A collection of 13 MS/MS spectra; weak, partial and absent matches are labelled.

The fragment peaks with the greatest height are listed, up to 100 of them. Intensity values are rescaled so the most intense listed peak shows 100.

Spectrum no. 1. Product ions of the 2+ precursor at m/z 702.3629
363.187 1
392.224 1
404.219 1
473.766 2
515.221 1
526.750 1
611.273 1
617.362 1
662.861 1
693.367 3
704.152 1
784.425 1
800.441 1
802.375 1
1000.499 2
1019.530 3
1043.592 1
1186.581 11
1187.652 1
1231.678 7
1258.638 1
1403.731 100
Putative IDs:
#1 GDVIGTRTEAADAK - 0.80
Explained peaks: 404.219 y4 | 1019.530 y10 | 1231.678 y12 | 800.441 b8 | 1000.499 b10 | 1186.581 b12 | 693.367 precursor-H2O++ | 1403.731 precursor

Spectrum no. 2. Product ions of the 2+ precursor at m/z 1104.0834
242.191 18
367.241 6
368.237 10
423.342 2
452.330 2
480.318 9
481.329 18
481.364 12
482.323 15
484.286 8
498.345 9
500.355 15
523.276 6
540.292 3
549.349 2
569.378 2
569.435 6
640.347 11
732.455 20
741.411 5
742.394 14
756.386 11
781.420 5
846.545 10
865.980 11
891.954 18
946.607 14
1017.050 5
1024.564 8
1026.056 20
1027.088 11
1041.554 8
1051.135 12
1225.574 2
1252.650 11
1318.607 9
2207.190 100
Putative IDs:
#1 [Carbamidomethyl]-VPIIC[Carbamidomethyl]TGNDFSTLYAPLIR - 0.40
Explained peaks: 498.345 y4 | 569.378 y5 | 732.455 y6 | 1026.056 y18++ | 367.241 b3 | 480.318 b4 | 640.347 b5 | 741.411 b6 | 481.329 y4-NH3 | 1017.050 y18-H2O++ | 452.330 a4 | 2207.190 precursor

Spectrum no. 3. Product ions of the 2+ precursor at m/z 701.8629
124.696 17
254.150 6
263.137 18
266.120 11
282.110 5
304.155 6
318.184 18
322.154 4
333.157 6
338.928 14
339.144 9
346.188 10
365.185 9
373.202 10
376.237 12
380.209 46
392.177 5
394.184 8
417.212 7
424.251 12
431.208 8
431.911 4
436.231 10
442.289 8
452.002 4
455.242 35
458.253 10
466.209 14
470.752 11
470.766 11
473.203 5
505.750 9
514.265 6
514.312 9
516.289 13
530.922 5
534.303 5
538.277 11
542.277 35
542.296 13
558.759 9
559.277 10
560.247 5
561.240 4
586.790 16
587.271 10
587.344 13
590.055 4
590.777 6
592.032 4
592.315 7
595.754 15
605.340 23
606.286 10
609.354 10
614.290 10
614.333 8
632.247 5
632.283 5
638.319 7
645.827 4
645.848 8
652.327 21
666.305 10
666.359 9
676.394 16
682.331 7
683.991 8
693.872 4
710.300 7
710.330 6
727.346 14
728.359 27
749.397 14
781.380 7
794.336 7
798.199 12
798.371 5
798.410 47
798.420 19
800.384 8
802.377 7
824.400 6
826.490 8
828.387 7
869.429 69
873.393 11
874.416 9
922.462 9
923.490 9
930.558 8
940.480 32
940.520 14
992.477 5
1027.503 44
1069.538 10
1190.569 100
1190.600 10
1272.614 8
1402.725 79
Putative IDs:
#1 LVYSAAANASHNK[Carbamidomethyl] - 0.35
#2 LVYSAAANASH[Carbamidomethyl]NK - 0.25
These differ only in where the modification sits.
Explained peaks (top candidate): 318.184 y2 | 455.242 y3 | 542.277 y4 | 727.346 y6 | 798.371 y7 | 869.429 y8 | 940.480 y9 | 1027.503 y10 | 514.265 y10++ | 1190.569 y11 | 534.303 b5 | 605.340 b6 | 710.330 y6-NH3 | 781.380 y7-NH3 | 922.462 y9-H2O | 505.750 y10-NH3++ | 586.790 y11-H2O++ | 587.271 y11-NH3++ | 1272.614 y12-NH3 | 516.289 b5-H2O | 1402.725 precursor | 339.144 SHN internal

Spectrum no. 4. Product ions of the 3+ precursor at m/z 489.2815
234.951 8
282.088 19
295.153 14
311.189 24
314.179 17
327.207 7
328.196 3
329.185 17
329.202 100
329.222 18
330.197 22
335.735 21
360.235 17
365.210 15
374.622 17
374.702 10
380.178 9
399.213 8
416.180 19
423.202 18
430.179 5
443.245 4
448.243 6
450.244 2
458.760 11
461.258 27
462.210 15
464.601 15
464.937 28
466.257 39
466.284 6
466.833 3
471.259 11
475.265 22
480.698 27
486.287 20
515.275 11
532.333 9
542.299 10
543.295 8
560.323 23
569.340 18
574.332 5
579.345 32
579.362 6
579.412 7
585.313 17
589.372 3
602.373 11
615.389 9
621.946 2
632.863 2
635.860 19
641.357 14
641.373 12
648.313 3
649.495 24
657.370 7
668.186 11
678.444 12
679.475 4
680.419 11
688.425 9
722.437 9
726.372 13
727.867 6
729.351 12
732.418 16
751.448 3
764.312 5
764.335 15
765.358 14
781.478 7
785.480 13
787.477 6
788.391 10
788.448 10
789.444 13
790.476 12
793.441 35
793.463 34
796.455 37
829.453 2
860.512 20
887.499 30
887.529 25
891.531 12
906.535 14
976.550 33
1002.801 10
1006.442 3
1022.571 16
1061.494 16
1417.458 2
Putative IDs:
#1 K[Carbamidomethyl]QFVIDVLHPGR - 0.50
#2 [Carbamidomethyl]-KQFVIDVLHPGR - 0.20
These differ only in where the modification sits.
Explained peaks (top candidate): 329.202 y3 | 466.257 y4 | 579.345 y5 | 793.441 y7 | 906.535 y8 | 314.179 b2 | 461.258 b3 | 560.323 b4 | 788.448 b6 | 887.499 b7 | 569.340 b9++ | 311.189 y3-H2O | 448.243 y4-H2O | 443.245 b3-H2O | 542.299 b4-H2O | 543.295 b4-NH3 | 328.196 b5-H2O++ | 532.333 a4

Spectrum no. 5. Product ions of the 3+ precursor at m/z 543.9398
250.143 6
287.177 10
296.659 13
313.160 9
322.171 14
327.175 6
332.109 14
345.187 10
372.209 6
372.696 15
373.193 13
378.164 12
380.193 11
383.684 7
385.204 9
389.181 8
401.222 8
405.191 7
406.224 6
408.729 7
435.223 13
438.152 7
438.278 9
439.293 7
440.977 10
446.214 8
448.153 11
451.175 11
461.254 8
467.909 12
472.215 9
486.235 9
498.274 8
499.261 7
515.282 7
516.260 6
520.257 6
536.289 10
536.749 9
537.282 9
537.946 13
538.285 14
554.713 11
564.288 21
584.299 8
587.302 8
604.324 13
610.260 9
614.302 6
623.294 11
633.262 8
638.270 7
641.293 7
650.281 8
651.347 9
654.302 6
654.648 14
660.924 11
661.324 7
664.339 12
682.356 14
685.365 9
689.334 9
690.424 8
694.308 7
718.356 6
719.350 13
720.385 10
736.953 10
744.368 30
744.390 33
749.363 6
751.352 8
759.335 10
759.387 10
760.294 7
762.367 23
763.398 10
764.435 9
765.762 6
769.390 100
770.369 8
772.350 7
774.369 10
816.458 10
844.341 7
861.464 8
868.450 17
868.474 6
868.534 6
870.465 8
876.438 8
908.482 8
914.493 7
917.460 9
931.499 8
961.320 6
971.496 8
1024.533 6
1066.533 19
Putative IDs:
#1 TK[Carbamidomethyl]NYPTVSEDYKK - 0.30
#2 [Carbamidomethyl]-TKNYPTVSEDYKK - 0.15
These differ only in where the modification sits.
Explained peaks (top candidate): 438.278 y3 | 682.356 y5 | 769.390 y6 | 868.450 y7 | 1066.533 y9 | 287.177 b2 | 401.222 b3 | 564.288 b4 | 661.324 b5 | 762.367 b6 | 861.464 b7 | 536.289 y4-NH3 | 664.339 y5-H2O | 751.352 y6-H2O | 322.171 b5-H2O++ | 744.368 b6-H2O | 372.696 b6-H2O++ | 537.946 precursor-H2O+++ | 538.285 precursor-H2O+++ isotope

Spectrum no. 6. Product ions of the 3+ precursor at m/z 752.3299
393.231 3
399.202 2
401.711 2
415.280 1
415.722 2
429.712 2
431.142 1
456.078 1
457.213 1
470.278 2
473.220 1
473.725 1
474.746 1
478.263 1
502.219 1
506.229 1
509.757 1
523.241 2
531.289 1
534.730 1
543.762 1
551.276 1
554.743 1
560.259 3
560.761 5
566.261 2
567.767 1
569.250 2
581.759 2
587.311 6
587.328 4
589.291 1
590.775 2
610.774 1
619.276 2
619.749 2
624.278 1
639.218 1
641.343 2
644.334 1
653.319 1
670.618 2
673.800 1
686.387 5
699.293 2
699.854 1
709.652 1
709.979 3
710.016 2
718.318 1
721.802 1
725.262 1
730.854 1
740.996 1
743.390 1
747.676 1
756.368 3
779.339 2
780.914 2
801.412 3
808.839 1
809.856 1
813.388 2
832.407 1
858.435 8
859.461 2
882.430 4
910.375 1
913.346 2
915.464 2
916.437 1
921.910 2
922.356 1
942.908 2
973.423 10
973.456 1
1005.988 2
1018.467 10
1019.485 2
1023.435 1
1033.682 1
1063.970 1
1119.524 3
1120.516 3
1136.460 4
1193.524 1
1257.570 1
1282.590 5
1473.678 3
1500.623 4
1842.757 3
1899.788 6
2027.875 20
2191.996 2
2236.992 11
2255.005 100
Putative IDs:
#1 GAVK[Carbamidomethyl]GGNDGC[Carbamidomethyl]YTC[Carbamidomethyl]GDVGHFAR - 0.60
#2 [Carbamidomethyl]-GAVKGGNDGC[Carbamidomethyl]YTC[Carbamidomethyl]GDVGHFAR - 0.05
These differ only in where the modification sits.
Explained peaks (top candidate): 393.231 y3 | 587.311 y5 | 686.387 y6 | 801.412 y7 | 858.435 y8 | 429.712 y8++ | 1018.467 y9 | 1119.524 y10 | 560.259 y10++ | 1282.590 y11 | 721.802 y12++ | 1842.757 y17 | 2027.875 y18 | 1063.970 y19++ | 709.652 y19+++ | 470.278 b5 | 641.343 b7 | 756.368 b8 | 813.388 b9 | 973.423 b10 | 1136.460 b11 | 619.276 b12++ | 699.293 b13++ | 913.346 y17-NH3++ | 2255.005 precursor

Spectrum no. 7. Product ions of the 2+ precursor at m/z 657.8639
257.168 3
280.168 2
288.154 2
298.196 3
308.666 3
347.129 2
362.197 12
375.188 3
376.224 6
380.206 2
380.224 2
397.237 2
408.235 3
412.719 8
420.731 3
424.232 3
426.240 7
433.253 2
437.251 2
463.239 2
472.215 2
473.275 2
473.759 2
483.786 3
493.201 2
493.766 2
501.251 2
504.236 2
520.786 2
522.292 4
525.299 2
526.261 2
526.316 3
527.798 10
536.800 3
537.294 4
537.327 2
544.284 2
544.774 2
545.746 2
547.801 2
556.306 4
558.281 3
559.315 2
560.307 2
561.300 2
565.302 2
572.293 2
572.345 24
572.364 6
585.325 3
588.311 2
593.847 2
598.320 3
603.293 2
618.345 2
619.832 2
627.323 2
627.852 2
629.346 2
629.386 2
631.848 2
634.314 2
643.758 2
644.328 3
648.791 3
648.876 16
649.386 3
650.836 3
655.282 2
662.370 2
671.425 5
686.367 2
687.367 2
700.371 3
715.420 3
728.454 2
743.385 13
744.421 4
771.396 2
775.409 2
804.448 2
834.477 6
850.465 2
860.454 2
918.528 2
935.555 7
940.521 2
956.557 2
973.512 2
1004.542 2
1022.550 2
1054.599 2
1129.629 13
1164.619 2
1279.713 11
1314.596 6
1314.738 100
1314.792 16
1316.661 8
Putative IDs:
#1 GK[Carbamidomethyl]HTYVPVTQK - 0.45
#2 GKH[Carbamidomethyl]TYVPVTQK - 0.25
These differ only in where the modification sits.
Explained peaks (top candidate): 376.224 y3 | 572.345 y5 | 671.425 y6 | 834.477 y7 | 536.800 y9++ | 629.346 y10++ | 380.206 b3 | 644.328 b5 | 743.385 b6 | 420.731 b7++ | 520.786 b9++ | 527.798 y9-H2O++ | 362.197 b3-H2O | 463.239 b4-H2O | 1022.550 b9-H2O

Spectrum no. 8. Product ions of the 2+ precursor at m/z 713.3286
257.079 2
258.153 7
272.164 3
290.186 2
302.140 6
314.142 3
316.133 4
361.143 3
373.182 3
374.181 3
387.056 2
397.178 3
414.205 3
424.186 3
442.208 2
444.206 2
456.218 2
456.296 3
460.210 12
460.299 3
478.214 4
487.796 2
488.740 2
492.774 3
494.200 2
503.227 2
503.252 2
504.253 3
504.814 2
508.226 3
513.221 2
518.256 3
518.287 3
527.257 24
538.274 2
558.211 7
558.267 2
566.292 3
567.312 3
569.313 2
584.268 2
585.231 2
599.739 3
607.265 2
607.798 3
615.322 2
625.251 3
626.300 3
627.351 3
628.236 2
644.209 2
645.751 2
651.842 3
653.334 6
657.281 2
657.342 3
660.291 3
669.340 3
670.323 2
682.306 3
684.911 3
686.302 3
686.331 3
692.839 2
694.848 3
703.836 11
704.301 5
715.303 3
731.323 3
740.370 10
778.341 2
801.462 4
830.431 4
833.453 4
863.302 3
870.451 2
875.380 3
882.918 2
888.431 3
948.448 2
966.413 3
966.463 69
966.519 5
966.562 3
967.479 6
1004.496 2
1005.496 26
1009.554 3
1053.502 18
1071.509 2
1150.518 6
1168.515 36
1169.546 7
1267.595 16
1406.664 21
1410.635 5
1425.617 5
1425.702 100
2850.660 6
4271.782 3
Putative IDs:
#1 SAVDSPESSSNFAK - 0.99
Calculated monoisotopic mass: 1424.6420 Da
Bonds covered: 7 of 13
Explained peaks: 566.292 y5 | 653.334 y6 | 740.370 y7 | 966.463 y9 | 1053.502 y10 | 527.257 y10++ | 1168.515 y11 | 1267.595 y12 | 258.153 b3 | 373.182 b4 | 460.210 b5 | 686.302 b7 | 948.448 y9-H2O | 518.256 y10-H2O++ | 1150.518 y11-H2O | 302.140 VDS internal

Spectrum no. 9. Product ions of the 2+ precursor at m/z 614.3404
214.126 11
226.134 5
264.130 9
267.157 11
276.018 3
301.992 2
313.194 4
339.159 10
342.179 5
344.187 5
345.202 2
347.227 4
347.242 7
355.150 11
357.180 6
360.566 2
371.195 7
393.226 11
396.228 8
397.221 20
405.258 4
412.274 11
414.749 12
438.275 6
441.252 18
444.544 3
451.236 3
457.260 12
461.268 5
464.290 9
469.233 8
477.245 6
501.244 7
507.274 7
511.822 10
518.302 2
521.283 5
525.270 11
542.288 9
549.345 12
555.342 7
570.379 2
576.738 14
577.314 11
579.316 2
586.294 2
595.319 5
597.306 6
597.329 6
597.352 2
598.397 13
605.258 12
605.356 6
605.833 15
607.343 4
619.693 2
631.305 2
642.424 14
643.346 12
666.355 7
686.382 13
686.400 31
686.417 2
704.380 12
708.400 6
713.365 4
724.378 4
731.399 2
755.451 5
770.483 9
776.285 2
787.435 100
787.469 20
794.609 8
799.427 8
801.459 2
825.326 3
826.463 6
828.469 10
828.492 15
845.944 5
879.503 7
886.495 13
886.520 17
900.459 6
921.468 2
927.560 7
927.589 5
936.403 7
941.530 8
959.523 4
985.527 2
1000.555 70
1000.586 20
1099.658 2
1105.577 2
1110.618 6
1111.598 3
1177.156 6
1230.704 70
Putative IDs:
#1 [Carbamidomethyl]-AVNVTAPGGGSLK - 0.70
Explained peaks: 347.227 y3 | 461.268 y5 | 518.302 y6 | 686.382 y8 | 787.435 y9 | 886.495 y10 | 1000.555 y11 | 342.179 b3 | 441.252 b4 | 542.288 b5 | 597.329 y7-H2O | 525.270 b5-NH3 | 595.319 b6-H2O | 605.833 precursor-NH3++

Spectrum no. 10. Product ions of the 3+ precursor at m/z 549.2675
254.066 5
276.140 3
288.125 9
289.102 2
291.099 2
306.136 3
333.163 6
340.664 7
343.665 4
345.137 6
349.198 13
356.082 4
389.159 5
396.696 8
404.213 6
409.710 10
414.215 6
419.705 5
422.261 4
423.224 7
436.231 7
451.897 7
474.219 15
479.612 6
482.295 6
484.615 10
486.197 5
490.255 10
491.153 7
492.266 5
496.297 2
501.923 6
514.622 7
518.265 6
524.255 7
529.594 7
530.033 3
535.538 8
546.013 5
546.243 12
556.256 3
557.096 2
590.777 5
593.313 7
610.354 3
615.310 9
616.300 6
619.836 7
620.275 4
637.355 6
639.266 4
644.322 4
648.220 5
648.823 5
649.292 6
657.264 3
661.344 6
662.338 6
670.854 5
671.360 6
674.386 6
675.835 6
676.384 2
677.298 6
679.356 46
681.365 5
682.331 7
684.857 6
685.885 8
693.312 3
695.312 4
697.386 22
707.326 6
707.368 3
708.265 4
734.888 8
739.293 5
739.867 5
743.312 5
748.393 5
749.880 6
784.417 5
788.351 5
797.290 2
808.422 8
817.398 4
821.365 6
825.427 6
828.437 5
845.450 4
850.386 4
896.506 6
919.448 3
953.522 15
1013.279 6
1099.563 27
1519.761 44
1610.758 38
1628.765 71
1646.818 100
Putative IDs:
#1 C[Carbamidomethyl]QKEFQQSQH[Carbamidomethyl]LR - 0.40
Explained peaks: 482.295 y3 | 610.354 y4 | 697.386 y5 | 349.198 y5++ | 825.427 y6 | 615.310 y9++ | 679.356 y10++ | 289.102 b2 | 546.243 b4 | 693.312 b5 | 821.365 b6 | 593.313 y4-NH3 | 808.422 y6-NH3 | 404.213 y6-H2O++ | 670.854 y10-NH3++ | 734.888 y11-NH3++ | 671.360 y10-NH3++ isotope

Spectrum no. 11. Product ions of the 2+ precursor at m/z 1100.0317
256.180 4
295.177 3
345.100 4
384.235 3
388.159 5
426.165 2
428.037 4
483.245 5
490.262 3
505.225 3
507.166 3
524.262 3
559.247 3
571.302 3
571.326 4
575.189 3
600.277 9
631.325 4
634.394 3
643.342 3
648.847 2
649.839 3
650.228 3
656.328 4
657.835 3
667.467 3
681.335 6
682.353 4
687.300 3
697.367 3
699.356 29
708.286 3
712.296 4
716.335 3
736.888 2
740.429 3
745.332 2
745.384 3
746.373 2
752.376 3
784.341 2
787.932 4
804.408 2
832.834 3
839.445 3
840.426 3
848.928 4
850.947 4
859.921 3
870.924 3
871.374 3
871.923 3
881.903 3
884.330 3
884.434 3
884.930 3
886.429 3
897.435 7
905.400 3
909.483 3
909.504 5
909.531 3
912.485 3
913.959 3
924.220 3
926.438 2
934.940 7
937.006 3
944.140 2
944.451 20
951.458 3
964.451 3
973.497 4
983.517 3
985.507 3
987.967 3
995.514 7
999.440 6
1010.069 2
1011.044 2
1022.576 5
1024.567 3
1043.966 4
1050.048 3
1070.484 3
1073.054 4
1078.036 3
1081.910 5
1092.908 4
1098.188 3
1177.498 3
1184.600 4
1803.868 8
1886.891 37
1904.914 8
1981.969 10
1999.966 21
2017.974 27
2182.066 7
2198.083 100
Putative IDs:
#1 EENARVPIIC[Carbamidomethyl]TGNDFSTLY - 0.99
Calculated monoisotopic mass: 2198.0314 Da
Bonds covered: 9 of 18
Explained peaks: 483.245 y4 | 745.332 y6 | 1177.498 y10 | 913.959 y16++ | 600.277 b5 | 909.483 b8 | 1022.576 b9 | 1803.868 b16 | 1904.914 b17 | 2017.974 b18 | 999.440 y9-H2O | 426.165 b4-H2O | 681.335 b6-H2O | 1886.891 b17-H2O | 1999.966 b18-H2O

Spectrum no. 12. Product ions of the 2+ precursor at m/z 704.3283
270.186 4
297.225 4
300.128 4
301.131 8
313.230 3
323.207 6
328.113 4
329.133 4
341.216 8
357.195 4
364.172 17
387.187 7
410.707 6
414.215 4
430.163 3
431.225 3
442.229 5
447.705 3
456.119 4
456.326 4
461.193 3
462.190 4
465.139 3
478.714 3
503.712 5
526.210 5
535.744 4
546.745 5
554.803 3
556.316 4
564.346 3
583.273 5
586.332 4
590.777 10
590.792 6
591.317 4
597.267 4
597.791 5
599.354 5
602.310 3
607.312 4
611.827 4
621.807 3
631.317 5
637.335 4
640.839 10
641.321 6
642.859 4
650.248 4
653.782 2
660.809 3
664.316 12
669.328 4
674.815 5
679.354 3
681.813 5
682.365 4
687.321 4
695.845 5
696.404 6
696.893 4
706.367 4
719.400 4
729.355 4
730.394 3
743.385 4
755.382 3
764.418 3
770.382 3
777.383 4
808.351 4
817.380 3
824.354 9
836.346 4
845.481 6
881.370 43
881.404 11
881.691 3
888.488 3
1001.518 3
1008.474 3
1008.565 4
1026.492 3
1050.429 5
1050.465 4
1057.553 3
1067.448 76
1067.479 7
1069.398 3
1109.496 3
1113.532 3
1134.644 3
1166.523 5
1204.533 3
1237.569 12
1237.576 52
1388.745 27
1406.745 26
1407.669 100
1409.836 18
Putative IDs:
#1 AVGIWGC[Carbamidomethyl]K[Carbamidomethyl]DC[Carbamidomethyl]GK - 0.60
#2 AVGIWGC[Carbamidomethyl]KD[Carbamidomethyl]C[Carbamidomethyl]GK - 0.15
These differ only in where the modification sits.
Explained peaks (top candidate): 364.172 y3 | 664.316 y5 | 824.354 y6 | 881.370 y7 | 1067.448 y8 | 590.777 y9++ | 1237.569 y10 | 341.216 b4 | 1204.533 b10 | 461.193 y4-H2O | 1050.429 y8-NH3 | 323.207 b4-H2O | 1026.492 b9-H2O | 1407.669 precursor | 270.186 VGI internal | 357.195 GIW internal | 414.215 GIWG internal

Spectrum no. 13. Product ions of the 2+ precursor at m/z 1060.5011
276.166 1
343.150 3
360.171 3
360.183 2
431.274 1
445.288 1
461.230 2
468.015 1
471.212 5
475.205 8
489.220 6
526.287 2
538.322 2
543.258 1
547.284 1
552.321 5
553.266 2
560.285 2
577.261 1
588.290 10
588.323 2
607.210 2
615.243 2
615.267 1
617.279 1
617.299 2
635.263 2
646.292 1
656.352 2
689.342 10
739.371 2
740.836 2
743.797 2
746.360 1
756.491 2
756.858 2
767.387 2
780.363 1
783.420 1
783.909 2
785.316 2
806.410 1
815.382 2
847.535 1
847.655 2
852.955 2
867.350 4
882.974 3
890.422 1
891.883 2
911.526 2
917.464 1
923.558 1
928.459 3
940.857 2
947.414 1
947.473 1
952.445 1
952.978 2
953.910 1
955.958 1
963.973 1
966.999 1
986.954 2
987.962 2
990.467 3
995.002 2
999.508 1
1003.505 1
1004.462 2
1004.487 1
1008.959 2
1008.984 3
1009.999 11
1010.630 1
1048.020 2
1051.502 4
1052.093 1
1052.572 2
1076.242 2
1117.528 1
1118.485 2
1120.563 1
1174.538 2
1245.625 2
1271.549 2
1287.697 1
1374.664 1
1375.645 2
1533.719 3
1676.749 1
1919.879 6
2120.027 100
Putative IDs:
#1 ISC[Carbamidomethyl]GAVTGSLGQC[Carbamidomethyl]YNYLTR - 0.99
Calculated monoisotopic mass: 2118.9827 Da
Bonds covered: 9 of 18
Species: Arabidopsis thaliana
Explained peaks: 276.166 y2 | 552.321 y4 | 1117.528 y8 | 1174.538 y9 | 1374.664 y11 | 1919.879 y17 | 489.220 b5 | 588.290 b6 | 689.342 b7 | 746.360 b8 | 1003.505 b11 | 343.150 b3-H2O | 471.212 b5-H2O | 815.382 b9-H2O | 928.459 b10-H2O | 1051.502 precursor-H2O++ | 2120.027 precursor

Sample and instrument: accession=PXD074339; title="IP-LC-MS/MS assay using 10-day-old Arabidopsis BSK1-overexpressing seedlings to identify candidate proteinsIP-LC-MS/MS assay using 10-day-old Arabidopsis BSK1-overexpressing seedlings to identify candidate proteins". The biological source of the sample is Arabidopsis thaliana. Seedling proteins extracted in sucrose/Tris buffer, anti-GFP magnetic bead immunoprecipitation, DTT reduction, iodoacetamide alkylation, trypsin digestion; Easy-nLC 1200 coupled to timsTOF Pro LC-MS/MS. Experimental condition: material: seedlings; time: 10 days; extract: anti-GFP immunoprecipitation. Enzyme used for proteolysis: trypsin. Fragmentation by CID; spectra measured on timsTOF Pro.